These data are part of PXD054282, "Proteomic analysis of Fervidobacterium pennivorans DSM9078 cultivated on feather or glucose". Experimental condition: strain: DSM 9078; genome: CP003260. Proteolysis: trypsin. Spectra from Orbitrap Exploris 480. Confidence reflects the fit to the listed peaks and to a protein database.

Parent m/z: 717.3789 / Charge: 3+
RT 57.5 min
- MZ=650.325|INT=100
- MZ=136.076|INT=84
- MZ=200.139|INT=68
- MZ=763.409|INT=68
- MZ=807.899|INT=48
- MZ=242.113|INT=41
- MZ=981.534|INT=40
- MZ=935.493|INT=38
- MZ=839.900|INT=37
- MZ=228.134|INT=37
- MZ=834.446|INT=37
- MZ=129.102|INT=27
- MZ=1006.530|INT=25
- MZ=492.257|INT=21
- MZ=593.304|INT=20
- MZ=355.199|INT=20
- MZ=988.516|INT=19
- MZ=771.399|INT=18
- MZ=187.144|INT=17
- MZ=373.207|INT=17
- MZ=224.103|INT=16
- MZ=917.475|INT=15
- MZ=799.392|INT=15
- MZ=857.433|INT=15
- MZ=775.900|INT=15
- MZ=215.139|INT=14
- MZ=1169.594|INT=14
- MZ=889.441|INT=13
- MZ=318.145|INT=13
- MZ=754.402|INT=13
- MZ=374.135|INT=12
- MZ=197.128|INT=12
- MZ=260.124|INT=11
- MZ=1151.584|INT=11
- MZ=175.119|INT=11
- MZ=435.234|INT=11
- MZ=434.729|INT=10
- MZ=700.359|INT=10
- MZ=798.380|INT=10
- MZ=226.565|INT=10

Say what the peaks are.
175.119 (y1 +R) | 435.234 (y3 +PY) | 492.257 (y4 +G) | 593.304 (y5 +T) | 650.325 (y6 +G) | 763.409 (y7 +I) | 834.446 (y8 +A) | 935.493 (y9 +T) | 1006.530 (y10 +A) | 1169.594 (y11 +Y) | 228.134 (b2 +NI) | 771.399 (b7) | 434.729 (b8++ +P) | 981.534 (b9 +L) | 988.516 (b19++) | 373.207 (y7-H2O++) | 917.475 (y9-H2O) | 1151.584 (y11-H2O) | 200.139 (a2) | 318.145 (internal-GPY) | 136.076 (Y immonium)

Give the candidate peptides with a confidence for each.
NIAKEQSPLYATAIGTGPYR, near certain

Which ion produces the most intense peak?
m/z 650.325 represents y6, namely the last 6 residues (GTGPYR), charge 1+.

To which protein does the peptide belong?
ABC-type dipeptide transport system, periplasmic component (Ferpe_2007, H9UEW1), residues 239 to 258.

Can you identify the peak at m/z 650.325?
For m/z 650.325, the assignment is y6: the last 6 residues (GTGPYR), charge 1+.

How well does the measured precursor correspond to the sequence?
The calculated m/z comes out at 717.3795, for an error of -0.9 ppm.